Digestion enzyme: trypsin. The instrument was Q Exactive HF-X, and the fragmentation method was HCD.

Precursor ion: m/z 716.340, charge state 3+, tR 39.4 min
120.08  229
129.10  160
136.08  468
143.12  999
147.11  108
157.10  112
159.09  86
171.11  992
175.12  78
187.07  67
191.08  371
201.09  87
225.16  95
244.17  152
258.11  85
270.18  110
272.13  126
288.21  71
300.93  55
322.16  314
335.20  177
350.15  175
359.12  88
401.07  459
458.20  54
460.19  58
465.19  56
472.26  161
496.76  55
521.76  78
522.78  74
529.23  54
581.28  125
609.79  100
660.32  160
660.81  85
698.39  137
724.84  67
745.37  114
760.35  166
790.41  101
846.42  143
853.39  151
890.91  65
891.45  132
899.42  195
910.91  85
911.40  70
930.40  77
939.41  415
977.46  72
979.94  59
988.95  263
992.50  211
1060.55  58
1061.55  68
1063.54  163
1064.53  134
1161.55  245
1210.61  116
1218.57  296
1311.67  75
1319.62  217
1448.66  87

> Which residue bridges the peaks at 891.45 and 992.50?
Taking the difference yields 101.05, in agreement with threonine (T), residue mass 101.05.

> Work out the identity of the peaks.
147.11 [y1 +K], 244.17 [y2 +P], 790.41 [y7], 891.45 [y8 +T], 992.50 [y9 +T], 496.76 [y9(2+)], 1063.54 [y10 +A], 1210.61 [y11 +F], 1311.67 [y12 +T], 899.42 [y16(2+)], 350.15 [b2 +YW], 465.19 [b3 +D], 129.10 [y1-H2O], 890.91 [y16-NH3(2+)], 322.16 [a2], 359.12 [int. DEN], 120.08 [imm. F], 136.08 [imm. Y], 159.09 [imm. W]

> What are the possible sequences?
YWDENQTFATTDDTSKPK [90%]

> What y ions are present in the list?
y1, y2, y7, y8, y9, y10, y11, y12 and y16.

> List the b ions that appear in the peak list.
b2 and b3.